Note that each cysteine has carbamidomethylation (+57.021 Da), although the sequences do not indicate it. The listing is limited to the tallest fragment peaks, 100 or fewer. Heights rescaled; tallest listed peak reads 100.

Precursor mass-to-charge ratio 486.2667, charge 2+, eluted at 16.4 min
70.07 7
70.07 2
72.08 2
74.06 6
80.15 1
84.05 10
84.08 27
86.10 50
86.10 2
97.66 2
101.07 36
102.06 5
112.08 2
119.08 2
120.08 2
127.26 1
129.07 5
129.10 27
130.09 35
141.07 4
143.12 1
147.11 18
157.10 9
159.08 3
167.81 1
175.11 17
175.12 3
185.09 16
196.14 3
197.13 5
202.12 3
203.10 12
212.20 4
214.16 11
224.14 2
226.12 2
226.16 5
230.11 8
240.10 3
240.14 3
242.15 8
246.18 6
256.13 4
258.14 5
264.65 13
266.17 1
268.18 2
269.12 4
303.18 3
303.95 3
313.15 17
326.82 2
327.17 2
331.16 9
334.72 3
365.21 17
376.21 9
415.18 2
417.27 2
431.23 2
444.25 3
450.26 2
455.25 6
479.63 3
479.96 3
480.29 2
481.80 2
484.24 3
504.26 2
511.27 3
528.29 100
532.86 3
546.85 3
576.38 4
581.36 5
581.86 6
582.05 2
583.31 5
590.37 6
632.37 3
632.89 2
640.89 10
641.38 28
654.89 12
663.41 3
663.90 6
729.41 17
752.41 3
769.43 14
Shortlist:
1. TTQLPQQR - 99%
Molecular formula: C40H70N14O14 | Theoretical neutral mass: 970.5196 Da | Error: -0.8 ppm | Backbone bonds with an ion: 5 of 7 | Neutral mass: 970.519 Da | Residues whose order the peaks leave open: Q7-R8
Fragment ions: 303.18 y2 +QR, 431.23 y3 +Q, 528.29 y4 +P, 264.65 y4 2+, 641.38 y5 +L, 769.43 y6 +Q, 203.10 b2 +TT, 331.16 b3 +Q, 444.25 b4 +L, 256.13 y4-NH3 2+, 752.41 y6-NH3, 185.09 b2-H2O, 313.15 b3-H2O, 74.06 a1, 175.11 a2, 202.12 int TQ-CO, 214.16 int QL-CO, 226.12 int PQ, 230.11 int TQ, 242.15 int QL, 70.07 imm(P), 84.05 imm(Q-NH3), 86.10 imm(L/I), 101.07 imm(Q)

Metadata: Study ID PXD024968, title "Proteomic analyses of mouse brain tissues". The sample analysed here came from Mus musculus. The study examines brain proteome changes in a creatine transporter (Slc6a8) knockout mouse model of creatine transporter deficiency and the effect of intranasal dodecyl creatine ester treatment. Label-free proteomics was done on cortex, hippocampus, cerebellum, brain stem and muscle from wild-type, vehicle-treated knockout and treated knockout mice (8 per group). This run set holds vehicle-treated knockout and wild-type mice. Enzymatic digestion was performed using trypsin. Setup: Q Exactive HF, HCD.